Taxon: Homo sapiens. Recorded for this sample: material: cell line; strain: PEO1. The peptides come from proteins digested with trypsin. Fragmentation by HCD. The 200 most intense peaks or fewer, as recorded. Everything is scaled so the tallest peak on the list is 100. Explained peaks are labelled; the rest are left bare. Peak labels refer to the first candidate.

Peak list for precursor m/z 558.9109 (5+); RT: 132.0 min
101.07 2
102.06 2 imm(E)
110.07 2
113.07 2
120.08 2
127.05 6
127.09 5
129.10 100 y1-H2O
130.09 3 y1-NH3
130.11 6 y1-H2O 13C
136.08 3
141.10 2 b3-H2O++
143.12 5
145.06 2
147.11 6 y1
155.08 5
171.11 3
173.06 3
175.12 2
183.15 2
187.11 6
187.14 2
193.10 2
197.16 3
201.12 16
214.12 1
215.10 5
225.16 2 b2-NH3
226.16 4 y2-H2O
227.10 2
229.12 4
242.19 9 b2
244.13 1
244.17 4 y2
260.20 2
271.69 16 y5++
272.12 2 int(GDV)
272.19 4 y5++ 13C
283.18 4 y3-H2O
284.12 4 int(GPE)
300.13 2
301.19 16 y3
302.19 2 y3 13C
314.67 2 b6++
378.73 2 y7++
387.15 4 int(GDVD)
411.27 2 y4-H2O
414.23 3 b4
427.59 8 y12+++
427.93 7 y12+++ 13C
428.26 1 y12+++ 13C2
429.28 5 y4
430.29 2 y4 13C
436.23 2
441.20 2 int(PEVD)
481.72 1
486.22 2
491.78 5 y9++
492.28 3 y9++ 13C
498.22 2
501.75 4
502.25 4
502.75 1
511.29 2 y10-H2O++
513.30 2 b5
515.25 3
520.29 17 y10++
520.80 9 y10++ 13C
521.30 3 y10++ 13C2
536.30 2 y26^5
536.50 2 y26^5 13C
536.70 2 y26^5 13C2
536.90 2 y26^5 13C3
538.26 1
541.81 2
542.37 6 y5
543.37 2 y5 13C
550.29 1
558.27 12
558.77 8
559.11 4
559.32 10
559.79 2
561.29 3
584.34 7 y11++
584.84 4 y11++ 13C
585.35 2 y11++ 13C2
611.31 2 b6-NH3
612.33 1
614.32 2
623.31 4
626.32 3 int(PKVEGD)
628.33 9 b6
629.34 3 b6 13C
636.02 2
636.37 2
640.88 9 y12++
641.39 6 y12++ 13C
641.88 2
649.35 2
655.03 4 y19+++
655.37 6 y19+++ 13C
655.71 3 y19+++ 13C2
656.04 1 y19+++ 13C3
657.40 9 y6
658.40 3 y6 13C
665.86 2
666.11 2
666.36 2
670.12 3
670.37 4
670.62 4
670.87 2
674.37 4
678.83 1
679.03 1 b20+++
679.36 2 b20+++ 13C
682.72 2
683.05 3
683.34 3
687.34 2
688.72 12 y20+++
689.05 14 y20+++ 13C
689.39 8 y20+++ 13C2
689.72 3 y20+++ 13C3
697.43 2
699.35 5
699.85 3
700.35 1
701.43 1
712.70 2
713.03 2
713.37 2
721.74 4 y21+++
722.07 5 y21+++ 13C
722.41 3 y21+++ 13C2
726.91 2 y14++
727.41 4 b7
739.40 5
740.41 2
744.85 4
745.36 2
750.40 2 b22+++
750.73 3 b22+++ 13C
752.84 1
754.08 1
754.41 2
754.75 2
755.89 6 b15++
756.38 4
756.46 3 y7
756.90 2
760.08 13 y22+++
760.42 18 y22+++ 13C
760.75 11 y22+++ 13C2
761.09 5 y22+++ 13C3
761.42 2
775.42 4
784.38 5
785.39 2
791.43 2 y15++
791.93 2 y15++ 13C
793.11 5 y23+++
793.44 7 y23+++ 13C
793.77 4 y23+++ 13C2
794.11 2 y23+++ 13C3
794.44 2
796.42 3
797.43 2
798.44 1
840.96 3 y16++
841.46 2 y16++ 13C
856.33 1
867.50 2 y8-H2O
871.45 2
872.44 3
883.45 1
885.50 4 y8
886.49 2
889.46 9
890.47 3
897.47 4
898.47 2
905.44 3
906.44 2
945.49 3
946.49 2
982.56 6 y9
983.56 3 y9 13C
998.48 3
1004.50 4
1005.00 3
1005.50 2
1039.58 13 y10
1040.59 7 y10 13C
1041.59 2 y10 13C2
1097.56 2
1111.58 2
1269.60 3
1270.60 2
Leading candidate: IKGDVDVTGPKVEGDLKGPEVDLKGPK
Match probability: 99%
Molecular formula: C123H208N32O41
Precursor mass error: +0.2 ppm
Order not shown by the fragments: G3-D4, G9-K11, G14-D15